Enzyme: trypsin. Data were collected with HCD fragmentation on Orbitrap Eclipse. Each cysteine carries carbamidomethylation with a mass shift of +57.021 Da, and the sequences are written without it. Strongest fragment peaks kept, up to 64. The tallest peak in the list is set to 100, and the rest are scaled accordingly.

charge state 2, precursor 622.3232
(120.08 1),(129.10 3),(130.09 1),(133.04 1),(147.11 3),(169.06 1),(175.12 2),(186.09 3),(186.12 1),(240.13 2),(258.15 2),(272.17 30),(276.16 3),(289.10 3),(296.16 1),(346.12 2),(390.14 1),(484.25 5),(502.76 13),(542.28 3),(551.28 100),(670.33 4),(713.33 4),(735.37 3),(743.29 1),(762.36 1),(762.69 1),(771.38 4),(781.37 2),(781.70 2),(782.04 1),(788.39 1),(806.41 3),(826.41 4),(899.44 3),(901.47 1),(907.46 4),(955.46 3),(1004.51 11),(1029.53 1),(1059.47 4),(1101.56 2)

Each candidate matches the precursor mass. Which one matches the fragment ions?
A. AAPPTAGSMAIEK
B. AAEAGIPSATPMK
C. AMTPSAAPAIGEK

A, i.e. AAPPTAGSMAIEK. Matched fragment ions of the b and y series: 10 for A, 4 for B and 2 for C.

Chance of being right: 99%
Assigned peaks: y1-18 at 129.10; y1-17 at 130.09; y1 at 147.11; b3 at 240.13; y2-18 at 258.15; y2 at 276.16; int PPT at 296.16; y10^2 at 502.76; y11-18^2 at 542.28; y11^2 at 551.28; y7 at 735.37; y8 at 806.41; y9 at 907.46; y10 at 1004.51; y11 at 1101.56
Looks chimeric with: GQCQTWPDPR [z=2] - y1 at 175.12; b2 at 186.09; y2 at 272.17; b3 at 346.12; y4 at 484.25; y5 at 670.33; y6 at 771.38; y7 at 899.44; y8 at 1059.47